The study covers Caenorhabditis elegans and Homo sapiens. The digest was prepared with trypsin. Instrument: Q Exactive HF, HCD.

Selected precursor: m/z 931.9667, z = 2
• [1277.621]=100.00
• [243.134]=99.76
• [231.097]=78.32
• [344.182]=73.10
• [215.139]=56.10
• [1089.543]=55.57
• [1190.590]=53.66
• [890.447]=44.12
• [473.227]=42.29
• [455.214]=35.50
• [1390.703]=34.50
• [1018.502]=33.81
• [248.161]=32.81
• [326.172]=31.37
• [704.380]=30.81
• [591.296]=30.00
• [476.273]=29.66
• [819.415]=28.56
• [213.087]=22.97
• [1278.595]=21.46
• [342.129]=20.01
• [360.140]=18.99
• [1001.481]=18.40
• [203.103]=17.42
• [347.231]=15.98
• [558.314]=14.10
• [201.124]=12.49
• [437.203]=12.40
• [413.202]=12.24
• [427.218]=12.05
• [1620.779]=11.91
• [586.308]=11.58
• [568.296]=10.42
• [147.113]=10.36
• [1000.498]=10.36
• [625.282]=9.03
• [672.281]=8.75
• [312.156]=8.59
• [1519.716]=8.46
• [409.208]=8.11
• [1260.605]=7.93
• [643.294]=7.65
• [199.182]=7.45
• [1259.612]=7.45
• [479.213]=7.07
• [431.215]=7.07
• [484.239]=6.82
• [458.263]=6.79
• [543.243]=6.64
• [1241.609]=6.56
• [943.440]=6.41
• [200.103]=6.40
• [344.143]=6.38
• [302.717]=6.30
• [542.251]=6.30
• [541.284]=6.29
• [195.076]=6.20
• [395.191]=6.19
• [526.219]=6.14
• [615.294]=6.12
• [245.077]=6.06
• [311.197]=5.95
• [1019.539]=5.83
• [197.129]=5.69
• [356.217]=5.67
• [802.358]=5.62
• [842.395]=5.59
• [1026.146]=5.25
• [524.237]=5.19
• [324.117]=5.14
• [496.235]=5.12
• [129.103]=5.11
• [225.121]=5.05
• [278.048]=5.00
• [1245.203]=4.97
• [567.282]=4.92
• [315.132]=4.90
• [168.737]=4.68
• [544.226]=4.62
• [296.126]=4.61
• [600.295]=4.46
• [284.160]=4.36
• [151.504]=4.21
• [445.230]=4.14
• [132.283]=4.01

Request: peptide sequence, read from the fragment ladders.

Charge 2+ and m/z 931.9667 put the neutral mass of the precursor at 1861.919 Da.

y ladder from the C-terminus, baseline water + proton = 19.018:
y1 147.113: +128.095 = K
y2 248.161: +101.048 = T
y3 347.231: +99.070 = V
y4 476.273: +129.042 = E
y5 591.296: +115.023 = D
y6 704.380: +113.084 = L/I
y7 819.415: +115.035 = D
y8 890.447: +71.032 = A
y9 1018.502: +128.055 = Q
y10 1089.543: +71.041 = A
y11 1190.590: +101.047 = T
y12 1277.621: +87.031 = S
y13 1390.703: +113.082 = L/I
y15 1620.779: +230.076 = perhaps E + T (order unknown)
Step from the final y ion to the whole peptide (MH+): 242.15 = perhaps K + N (order unknown)

Stepping through the b ions from the N-terminus, beginning from a proton (1.007):
b2 243.134: +242.127 = perhaps E + L/I, or K + N (order unknown)
b3 344.182: +101.048 = T
b4 473.227: +129.045 = E
b5 586.308: +113.081 = L/I

Combined: [242.127]TELSTAQADLDEVTK. These steps give only the mass of each gap. Mass does not tell L from I, so L stands for either.

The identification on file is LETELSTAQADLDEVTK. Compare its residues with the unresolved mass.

LE accounts for the 242.127 gap (calc. 242.127).
The whole peptide comes to 1861.916 Da, against 1861.919 measured.

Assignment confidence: high, 99%
Assigned peaks: 1277.621 y12+; 243.134 b2+; 231.097 int. ET; 344.182 b3+; 215.139 a2+; 1089.543 y10+; 1190.590 y11+; 890.447 y8+; 473.227 b4+; 455.214 b4-H2O+; 1390.703 y13+; 1018.502 y9+; 248.161 y2+; 326.172 b3-H2O+; 704.380 y6+; 591.296 y5+; 476.273 y4+; 819.415 y7+; 213.087 int. ET-H2O; 342.129 int. ETE-H2O; 360.140 int. ETE; 1001.481 y9-NH3+; 203.103 int. ET-CO; 347.231 y3+; 558.314 a5+; 201.124 int. LS; 1620.779 y15+; 586.308 b5+; 568.296 b5-H2O+; 147.113 y1+; 1000.498 y9-H2O+; 1260.605 y12-NH3+; 1259.612 y12-H2O+; 431.215 int. TELS; 458.263 y4-H2O+; 200.103 int. AQ; 344.143 int. DLD; 245.077 int. DE; 129.103 y1-H2O+; 225.121 b2-H2O+; 315.132 int. QAD; 445.230 a4+